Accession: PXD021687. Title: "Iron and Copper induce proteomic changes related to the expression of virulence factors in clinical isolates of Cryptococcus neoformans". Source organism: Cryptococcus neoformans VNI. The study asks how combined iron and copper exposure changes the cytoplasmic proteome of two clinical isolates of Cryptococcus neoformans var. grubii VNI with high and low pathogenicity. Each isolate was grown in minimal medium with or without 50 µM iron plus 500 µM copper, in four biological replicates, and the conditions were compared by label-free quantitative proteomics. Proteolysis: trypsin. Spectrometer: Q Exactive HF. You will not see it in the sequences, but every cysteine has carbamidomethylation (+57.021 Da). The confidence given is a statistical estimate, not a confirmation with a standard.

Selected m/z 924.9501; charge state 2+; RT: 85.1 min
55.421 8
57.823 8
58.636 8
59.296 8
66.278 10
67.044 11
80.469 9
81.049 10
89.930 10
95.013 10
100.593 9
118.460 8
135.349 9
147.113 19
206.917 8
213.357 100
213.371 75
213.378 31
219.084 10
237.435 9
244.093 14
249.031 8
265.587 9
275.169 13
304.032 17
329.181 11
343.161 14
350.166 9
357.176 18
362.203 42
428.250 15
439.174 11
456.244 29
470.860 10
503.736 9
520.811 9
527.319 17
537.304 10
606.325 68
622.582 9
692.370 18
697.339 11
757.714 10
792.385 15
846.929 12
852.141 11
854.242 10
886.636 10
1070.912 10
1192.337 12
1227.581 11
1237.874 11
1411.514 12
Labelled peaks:
147.113: y1 +K
275.169: y2 +Q
362.203: y3 +S
606.325: y5 +PF
792.385: y7 +GE
697.339: y12^2
244.093: b3 +GEG
357.176: b4 +L
456.244: b5 +V
692.370: b7 +VH
537.304: b6-18
329.181: a4
428.250: a5
Candidate sequences:
- GEGLVVHSMFGEPFSQK (0.99)
Formula: C83H125N21O25S | Precursor error: -1.1 ppm | Intensity explained: 33% | Bonds covered: 9 of 16 | Protein match: S-methyl-5'-thioadenosine phosphorylase (CNAG_00165, J9VDD8) | Residues: 154-170 | Taxon: Cryptococcus neoformans | Neutral mass: 1847.886 Da | Stretches of unproven order: G1-G3, V6-H7, S8-F10, G11-E12, P13-F14